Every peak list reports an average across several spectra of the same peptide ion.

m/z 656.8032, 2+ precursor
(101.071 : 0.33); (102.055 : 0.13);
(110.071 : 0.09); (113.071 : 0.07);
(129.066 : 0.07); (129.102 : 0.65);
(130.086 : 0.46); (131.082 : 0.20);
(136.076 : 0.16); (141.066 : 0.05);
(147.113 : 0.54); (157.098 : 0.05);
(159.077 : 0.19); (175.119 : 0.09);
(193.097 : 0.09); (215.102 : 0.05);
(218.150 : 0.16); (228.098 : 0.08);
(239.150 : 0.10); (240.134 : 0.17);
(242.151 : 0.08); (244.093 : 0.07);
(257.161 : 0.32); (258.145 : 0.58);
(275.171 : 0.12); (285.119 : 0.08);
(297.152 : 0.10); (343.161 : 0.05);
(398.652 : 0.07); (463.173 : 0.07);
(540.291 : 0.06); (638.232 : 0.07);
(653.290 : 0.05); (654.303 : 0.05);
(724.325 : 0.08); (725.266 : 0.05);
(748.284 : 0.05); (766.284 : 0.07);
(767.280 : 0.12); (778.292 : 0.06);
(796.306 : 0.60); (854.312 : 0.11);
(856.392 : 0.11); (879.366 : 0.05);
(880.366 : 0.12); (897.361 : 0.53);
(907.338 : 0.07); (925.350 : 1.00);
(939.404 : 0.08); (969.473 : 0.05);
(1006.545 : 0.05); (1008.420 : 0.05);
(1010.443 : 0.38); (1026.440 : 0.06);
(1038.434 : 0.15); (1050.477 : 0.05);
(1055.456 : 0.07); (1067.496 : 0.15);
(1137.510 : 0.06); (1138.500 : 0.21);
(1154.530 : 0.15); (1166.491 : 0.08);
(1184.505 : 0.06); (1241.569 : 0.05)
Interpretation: ASSGLNEDEIQK plus a sodium ion in place of a proton (+21.982 Da), site not determined
Est. probability: 0.99
Protein: Chaperone protein DnaK (dnaK, P0A6Y8) | Taxon: Escherichia coli
Fragment assignments: 101.071: immonium Q | 102.055: immonium E | 129.102: y1-H2O | 130.086: y1-NH3 | 131.082: a2 | 141.066: b2-H2O | 147.113: y1 | 159.077: b2 | 228.098: b3-H2O | 242.151: int(IQ) | 244.093: int(NE) | 257.161: y2-H2O | 258.145: y2-NH3 | 275.171: y2 | 285.119: b4-H2O | 654.303: y5 | 778.292: b8-H2O | 796.306: b8 | 880.366: y7-NH3 | 897.361: a9 | 907.338: b9-H2O | 925.350: b9 | 1010.443: a10 | 1038.434: b10 | 1050.477: y9-NH3 | 1067.496: y9 | 1137.510: y10-NH3 | 1138.500: a11 | 1154.530: y10 | 1166.491: b11 | 1241.569: y11

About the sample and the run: Biological source: Escherichia coli. The fragmentation method was HCD.